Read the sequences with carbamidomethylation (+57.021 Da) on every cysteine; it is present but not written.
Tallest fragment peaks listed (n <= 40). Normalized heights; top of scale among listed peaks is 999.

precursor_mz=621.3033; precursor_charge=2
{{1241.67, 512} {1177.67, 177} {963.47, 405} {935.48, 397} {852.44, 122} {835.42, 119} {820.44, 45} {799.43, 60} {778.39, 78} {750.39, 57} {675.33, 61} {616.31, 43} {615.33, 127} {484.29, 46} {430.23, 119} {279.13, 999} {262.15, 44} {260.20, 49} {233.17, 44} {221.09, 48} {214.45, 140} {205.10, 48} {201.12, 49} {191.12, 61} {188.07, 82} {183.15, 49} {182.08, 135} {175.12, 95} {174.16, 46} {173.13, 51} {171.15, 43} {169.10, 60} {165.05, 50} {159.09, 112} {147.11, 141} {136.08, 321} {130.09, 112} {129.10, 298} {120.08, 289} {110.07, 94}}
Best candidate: DRVLMYGQPY
Confidence in the match: 99%
Competing matches: none
Formula: C56H84N14O16S | Monoisotopic mass: 1240.5910 Da | Error: +0.8 ppm | Explained intensity: 46% | Bonds covered: 6 of 9 | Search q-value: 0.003 | From protein: Seipin (Bscl2, Q9Z2E9) | Location: 97-106 | Species: Mus musculus | Neutral mass: 1240.592 Da | Order not fixed by the main ion series: D1-L4
Peak labels: imm Y = 136.08, y1 = 182.08, y2 = 279.13, b4 = 484.29, b5 = 615.33, a6 = 750.39, b6 = 778.39, b7 = 835.42, a8 = 935.48, b8 = 963.47

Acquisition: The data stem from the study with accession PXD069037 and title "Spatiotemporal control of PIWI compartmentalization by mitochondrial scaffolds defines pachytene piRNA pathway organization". Sample source (organism): Mus musculus. Recorded for this sample: material: testis; genotype: wild type; time: adult; extract: immunoprecipitate. Enzyme used for proteolysis: trypsin. The spectra were recorded on Q Exactive. Fragment m/z values are singly charged equivalents where a charge could be assigned, and as recorded otherwise.